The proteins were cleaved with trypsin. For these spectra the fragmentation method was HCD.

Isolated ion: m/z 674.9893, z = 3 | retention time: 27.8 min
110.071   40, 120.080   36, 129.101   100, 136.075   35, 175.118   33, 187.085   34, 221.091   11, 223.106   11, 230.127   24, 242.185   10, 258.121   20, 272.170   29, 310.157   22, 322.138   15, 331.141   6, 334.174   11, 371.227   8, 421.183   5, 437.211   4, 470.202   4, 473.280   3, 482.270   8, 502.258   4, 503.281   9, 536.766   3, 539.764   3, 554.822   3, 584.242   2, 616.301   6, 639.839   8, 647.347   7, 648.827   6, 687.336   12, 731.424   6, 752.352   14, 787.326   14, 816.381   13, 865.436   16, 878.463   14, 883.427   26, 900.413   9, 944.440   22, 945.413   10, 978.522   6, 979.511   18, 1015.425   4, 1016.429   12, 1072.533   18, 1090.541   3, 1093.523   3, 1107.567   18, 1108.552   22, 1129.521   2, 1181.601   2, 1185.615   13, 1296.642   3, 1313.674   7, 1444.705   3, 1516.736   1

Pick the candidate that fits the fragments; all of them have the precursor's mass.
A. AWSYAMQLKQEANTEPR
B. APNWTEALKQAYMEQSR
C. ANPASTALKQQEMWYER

AWSYAMQLKQEANTEPR, choice A.

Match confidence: 0.98
Explained peaks: 136.08 immonium Y | 175.12 y1 | 230.13 a2 | 258.12 b2 | 272.17 y2 | 322.14 int(SYA) | 331.14 int(AMQ) | 502.26 y4 | 536.77 y9²⁺ | 616.30 y5 | 648.83 y11-NH3²⁺ | 687.34 y6 | 752.35 b13-H2O²⁺ | 816.38 y7 | 883.43 y15²⁺ | 944.44 y8 | 1072.53 y9 | 1185.62 y10 | 1296.64 y11-NH3 | 1313.67 y11 | 1444.71 y12